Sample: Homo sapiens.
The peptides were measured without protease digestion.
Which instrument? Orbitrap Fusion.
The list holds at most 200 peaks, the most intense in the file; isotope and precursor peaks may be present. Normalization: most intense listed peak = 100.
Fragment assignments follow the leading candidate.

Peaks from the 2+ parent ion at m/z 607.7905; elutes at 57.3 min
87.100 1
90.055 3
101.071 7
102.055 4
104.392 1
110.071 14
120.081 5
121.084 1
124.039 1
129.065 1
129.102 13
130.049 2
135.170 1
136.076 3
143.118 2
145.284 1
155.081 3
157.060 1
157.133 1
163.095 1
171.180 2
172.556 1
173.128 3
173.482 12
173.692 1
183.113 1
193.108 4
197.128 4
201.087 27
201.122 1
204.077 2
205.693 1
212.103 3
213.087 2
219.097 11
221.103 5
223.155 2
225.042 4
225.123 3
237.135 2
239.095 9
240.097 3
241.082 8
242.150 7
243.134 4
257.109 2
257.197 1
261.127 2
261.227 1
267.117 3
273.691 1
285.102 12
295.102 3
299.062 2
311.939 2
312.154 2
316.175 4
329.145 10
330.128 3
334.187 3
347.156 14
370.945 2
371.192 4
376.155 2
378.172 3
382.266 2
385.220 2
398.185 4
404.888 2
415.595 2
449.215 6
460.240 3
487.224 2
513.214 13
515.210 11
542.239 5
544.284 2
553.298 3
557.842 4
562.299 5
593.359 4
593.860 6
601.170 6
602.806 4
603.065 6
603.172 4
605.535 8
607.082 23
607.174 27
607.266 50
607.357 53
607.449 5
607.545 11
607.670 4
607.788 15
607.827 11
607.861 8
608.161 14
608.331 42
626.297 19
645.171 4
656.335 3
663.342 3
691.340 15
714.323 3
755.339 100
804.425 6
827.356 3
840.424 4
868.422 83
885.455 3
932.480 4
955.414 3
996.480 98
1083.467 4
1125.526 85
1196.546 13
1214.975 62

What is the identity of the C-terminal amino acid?
A = alanine.

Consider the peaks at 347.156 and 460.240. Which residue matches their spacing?
Difference 113.084, in line with leucine or isoleucine (L/I) (residue mass 113.084).

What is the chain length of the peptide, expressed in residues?
Number of residues: 10.

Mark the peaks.
90.055 y1, 219.097 y2, 347.156 y3, 460.240 y4, 285.102 b2, 398.185 b3, 513.214 b4, 626.297 b5, 755.339 b6, 378.172 b6^2+, 868.422 b7, 996.480 b8, 1125.526 b9, 201.087 y2-H2O, 329.145 y3-H2O, 330.128 y3-NH3, 221.103 b2-CH4SO, 334.187 b3-CH4SO, 449.215 b4-CH4SO, 562.299 b5-CH4SO, 691.340 b6-CH4SO, 804.425 b7-CH4SO, 932.480 b8-CH4SO, 257.109 a2, 840.424 a7, 607.788 p^2+, 225.123 internal LE-H2O, 242.150 internal IQ, 243.134 internal LE, 261.127 internal M(+15.99)I, 371.192 internal EIQ, 376.155 internal M(+15.99)ID, 101.071 imm(Q), 102.055 imm(E), 110.071 imm(H)

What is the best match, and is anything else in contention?
HM(+15.99)IDLEIQEA, probability 0.99

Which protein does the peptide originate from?
C-myc promoter-binding protein (DENND4A, Q7Z401), residues 556 to 565.